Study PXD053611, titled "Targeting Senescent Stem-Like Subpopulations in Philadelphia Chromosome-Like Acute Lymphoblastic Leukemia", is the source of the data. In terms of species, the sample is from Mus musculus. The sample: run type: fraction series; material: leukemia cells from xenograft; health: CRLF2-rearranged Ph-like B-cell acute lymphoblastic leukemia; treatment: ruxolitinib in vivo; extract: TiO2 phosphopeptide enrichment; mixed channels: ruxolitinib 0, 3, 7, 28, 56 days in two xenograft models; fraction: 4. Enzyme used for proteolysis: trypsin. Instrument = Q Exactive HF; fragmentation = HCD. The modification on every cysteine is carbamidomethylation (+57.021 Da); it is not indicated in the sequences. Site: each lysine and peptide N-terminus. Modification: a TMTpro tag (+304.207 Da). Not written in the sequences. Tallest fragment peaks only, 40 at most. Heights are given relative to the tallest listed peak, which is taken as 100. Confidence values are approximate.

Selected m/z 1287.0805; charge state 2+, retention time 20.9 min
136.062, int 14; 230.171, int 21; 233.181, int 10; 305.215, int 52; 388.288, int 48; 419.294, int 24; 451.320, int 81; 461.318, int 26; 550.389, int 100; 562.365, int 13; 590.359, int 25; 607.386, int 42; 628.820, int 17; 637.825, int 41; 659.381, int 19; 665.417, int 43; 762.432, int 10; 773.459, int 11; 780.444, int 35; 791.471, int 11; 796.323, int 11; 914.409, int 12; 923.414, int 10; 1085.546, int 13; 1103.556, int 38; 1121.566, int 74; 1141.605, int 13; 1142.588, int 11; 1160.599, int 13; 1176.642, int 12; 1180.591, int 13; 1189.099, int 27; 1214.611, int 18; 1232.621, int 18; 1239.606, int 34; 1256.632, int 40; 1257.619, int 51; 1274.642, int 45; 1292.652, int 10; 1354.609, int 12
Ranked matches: {"RES(ph)RQES(ph)DPEDDDVK": 0.99}
Monoisotopic mass: 2572.1341 Da
Precursor error: +4.8 ppm
Bond coverage: 7 of 14
Precursor neutral mass: 2572.146 Da
Residues the ladder does not order: S3-D8, P9-D11
Peak identities:
m/z 451.32: y1
m/z 550.39: y2
m/z 665.42: y3
m/z 780.44: y4
m/z 1121.57: y7
m/z 461.32: b1
m/z 590.36: b2
m/z 762.43: y4-H2O
m/z 1103.56: y7-H2O
m/z 659.38: b3-H3PO4
m/z 1354.61: b8-H3PO4
m/z 562.37: a2
m/z 305.22: tag ion